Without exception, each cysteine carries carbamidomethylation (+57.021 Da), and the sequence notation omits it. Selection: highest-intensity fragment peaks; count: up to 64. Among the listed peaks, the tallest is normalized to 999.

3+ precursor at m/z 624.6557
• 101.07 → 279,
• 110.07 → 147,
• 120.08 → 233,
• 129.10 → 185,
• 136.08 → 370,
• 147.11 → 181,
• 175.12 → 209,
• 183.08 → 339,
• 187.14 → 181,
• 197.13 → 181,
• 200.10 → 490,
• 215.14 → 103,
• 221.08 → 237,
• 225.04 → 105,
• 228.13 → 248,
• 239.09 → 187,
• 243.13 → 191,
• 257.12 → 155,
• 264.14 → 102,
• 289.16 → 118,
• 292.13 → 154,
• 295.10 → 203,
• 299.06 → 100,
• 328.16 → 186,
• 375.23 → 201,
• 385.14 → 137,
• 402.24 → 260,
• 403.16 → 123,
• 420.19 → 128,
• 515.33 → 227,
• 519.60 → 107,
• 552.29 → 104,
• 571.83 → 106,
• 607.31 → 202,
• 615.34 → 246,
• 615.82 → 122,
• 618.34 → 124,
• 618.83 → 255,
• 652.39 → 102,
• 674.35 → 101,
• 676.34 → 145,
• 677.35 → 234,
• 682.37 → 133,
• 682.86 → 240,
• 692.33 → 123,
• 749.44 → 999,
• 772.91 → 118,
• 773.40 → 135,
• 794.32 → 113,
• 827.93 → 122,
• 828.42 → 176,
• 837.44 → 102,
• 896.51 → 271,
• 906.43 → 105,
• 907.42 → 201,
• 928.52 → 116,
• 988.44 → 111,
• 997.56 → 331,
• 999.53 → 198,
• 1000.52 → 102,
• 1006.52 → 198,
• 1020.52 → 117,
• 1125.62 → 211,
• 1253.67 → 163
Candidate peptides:
#1 AQQYQQQTFPHILNR (confident)
Modified residues: none | Calculated mass: 1870.9438 Da | Matched intensity: 59% | Bonds covered: 12 of 14 | Species: Vibrio cholerae | Neutral mass: 1870.945 Da | Stretches of unproven order: A1-Q2, Y4-Q5
What each peak is: imm Q (101.07); imm H (110.07); imm F (120.08); imm Y (136.08); y1 (175.12); b2-NH3 (183.08); b2 (200.10); internal LN (228.13); internal QQ (257.12); internal QY-CO (264.14); y2 (289.16); internal QY (292.13); b3 (328.16); y6++ (375.23); y3 (402.24); internal QQY (420.19); y4 (515.33); y10-H2O++ (618.34); y10-NH3++ (618.83); y5 (652.39); y11-H2O++ (682.37); y11-NH3++ (682.86); y6 (749.44); y12++ (772.91); y12++ isotope (773.40); y13-H2O++ (827.93); y13-NH3++ (828.42); y7 (896.51); y8 (997.56); y9 (1125.62); y10 (1253.67)

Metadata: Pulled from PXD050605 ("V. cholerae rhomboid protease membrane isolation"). The sample was obtained from Vibrio cholerae O1 biovar El Tor str. N16961. Experimental condition: strain: N16961; material: membrane fraction; fraction: gel band 10. Cleaved with trypsin. Instrument = Orbitrap Fusion Lumos.